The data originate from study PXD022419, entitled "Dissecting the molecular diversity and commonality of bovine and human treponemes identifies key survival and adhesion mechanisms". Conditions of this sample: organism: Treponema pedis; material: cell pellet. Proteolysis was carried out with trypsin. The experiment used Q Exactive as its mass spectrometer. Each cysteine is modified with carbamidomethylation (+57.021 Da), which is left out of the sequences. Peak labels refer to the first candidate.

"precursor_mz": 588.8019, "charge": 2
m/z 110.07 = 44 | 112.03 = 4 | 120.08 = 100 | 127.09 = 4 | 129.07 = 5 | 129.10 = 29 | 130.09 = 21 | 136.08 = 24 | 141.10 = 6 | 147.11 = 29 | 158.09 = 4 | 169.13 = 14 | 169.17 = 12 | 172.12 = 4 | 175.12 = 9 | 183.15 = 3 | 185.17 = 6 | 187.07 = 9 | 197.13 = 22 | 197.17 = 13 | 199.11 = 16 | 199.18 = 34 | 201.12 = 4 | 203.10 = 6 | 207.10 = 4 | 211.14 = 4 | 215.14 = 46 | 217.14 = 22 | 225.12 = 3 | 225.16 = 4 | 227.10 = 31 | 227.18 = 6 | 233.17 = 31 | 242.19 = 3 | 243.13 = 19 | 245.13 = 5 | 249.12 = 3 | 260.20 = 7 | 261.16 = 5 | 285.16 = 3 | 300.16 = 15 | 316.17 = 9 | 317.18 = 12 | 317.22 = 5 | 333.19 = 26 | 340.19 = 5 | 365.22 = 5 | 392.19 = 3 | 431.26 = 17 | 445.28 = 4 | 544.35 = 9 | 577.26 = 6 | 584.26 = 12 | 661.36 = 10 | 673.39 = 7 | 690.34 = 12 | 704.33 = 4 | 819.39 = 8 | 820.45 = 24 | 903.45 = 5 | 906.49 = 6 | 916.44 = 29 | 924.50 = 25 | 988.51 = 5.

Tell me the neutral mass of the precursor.
1175.589 Da. Working: subtract the proton mass 1.00728 from the m/z, then multiply by 2.

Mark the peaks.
{"y1": 147.11, "y2": 333.19, "y4": 577.26, "y5": 690.34, "y6": 819.39, "y7": 916.44, "b2": 261.16, "y1-H2O": 129.10, "y1-NH3": 130.09, "y2-NH3": 316.17, "a2": 233.17, "int. PEI": 340.19, "int. PEIED": 584.26, "F immonium": 120.08}

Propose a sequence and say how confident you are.
LFPEIEDWK [0.99]
Probable co-eluting peptide: EIIFEIGGGIK [z=2] - b2 243.13, y2 260.20, y3 317.22, y5 431.26, y6 544.35, y7 673.39, y8 820.45